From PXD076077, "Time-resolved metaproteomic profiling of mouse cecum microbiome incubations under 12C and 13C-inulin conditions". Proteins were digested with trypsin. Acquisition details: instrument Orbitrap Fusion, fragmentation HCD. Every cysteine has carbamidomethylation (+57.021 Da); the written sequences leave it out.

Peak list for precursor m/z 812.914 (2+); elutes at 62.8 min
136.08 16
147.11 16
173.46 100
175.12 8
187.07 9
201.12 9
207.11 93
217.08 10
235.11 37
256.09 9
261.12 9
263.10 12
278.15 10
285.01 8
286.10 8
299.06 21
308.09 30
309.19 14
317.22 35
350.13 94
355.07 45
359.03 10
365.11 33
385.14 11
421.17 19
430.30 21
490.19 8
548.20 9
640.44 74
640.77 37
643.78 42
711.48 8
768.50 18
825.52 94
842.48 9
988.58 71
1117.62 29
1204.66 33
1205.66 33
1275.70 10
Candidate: GFDTSEYGGAPLLGLK
Estimated probability: 99%
Elemental formula: C74H113N17O24 | Calculated monoisotopic mass: 1623.8144 Da | Share of listed intensity explained: 49% | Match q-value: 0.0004 | Neutral mass: 1623.813 Da | Residues whose order the peaks leave open: G1-T4, P11-L12, G14-L15
Annotated peaks: [(825.52, "y9"), (350.13, "int(EYG)"), (640.44, "y6"), (988.58, "y10"), (317.22, "y3"), (1205.66, "y12 isotope"), (1204.66, "y12"), (1117.62, "y11"), (430.30, "y4"), (421.17, "b4"), (768.50, "y8"), (136.08, "immonium Y"), (147.11, "y1"), (711.48, "y7"), (490.19, "b5-18")]